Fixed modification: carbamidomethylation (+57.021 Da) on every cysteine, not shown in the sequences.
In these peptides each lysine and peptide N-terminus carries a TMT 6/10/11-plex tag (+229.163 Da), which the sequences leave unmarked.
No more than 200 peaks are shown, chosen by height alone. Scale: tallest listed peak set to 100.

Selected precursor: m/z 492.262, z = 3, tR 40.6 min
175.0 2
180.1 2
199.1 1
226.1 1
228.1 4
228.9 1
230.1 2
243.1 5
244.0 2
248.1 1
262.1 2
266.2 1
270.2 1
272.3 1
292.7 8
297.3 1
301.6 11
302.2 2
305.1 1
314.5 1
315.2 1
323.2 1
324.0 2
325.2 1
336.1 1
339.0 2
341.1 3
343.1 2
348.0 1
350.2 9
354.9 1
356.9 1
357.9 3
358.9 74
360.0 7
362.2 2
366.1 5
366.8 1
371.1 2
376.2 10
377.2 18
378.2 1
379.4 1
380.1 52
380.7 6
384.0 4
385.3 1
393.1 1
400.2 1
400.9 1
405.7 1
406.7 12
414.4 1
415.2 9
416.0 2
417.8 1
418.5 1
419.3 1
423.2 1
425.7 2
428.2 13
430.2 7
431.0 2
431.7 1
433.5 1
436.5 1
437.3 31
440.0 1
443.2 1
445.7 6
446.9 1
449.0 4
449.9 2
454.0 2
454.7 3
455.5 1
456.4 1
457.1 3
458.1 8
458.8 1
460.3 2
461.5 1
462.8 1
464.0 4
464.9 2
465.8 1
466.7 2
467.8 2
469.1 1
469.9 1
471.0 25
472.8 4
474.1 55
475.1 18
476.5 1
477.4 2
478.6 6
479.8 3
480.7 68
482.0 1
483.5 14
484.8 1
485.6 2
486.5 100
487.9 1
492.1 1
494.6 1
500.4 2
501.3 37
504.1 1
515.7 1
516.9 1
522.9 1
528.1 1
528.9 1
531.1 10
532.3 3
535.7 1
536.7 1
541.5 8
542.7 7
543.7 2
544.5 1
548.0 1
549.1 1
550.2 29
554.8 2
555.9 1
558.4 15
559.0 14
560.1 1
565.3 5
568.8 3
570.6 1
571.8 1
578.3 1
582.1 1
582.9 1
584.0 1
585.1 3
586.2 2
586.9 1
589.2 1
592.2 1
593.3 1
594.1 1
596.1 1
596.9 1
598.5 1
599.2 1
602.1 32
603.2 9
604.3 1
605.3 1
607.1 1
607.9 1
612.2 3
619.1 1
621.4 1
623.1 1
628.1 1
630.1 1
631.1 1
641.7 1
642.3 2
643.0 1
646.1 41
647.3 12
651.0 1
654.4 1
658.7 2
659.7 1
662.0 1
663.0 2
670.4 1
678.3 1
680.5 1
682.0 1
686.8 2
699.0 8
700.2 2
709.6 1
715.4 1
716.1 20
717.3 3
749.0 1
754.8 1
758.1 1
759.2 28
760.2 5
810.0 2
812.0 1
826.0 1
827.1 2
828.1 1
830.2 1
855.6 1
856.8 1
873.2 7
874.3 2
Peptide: SLTDLNQDPSR (near certain, 99%)
Formula: C58[13C]4H104N17[15N]O23 | Intensity explained: 55% | Bonds covered: 8 of 10 | From protein: Phospholipid phosphatase-related protein type 4 (Plppr4, Q7TME0) | Residues: 347-357 | Observed mass: 1473.764 Da | Order taken from the database: S1-L2, P9-S10
Assigned peaks: 175.0 (y1) | 358.9 (y3) | 474.1 (y4) | 602.1 (y5) | 301.6 (y5++) | 716.1 (y6) | 415.2 (y7++) | 430.2 (b2) | 531.1 (b3) | 646.1 (b4) | 759.2 (b5) | 380.1 (b5++) | 437.3 (b6++) | 501.3 (b7++) | 559.0 (b8++) | 428.2 (b6-H2O++) | 486.5 (precursor-H2O+++) | 360.0 (y3 iso1) | 431.0 (b2 iso1) | 475.1 (y4 iso1) | 532.3 (b3 iso1) | 603.2 (y5 iso1) | 647.3 (b4 iso1) | 717.3 (y6 iso1) | 760.2 (b5 iso1)

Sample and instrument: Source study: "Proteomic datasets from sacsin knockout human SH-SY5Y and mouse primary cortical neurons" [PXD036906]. Sample: Mus musculus. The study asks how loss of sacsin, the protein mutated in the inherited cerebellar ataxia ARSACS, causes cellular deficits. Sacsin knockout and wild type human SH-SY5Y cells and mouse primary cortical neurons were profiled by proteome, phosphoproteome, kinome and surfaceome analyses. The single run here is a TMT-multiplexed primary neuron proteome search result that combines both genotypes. Enzymatic digestion was performed using trypsin. Fragmentation = CID. Fragment tolerance: 0.5 m/z.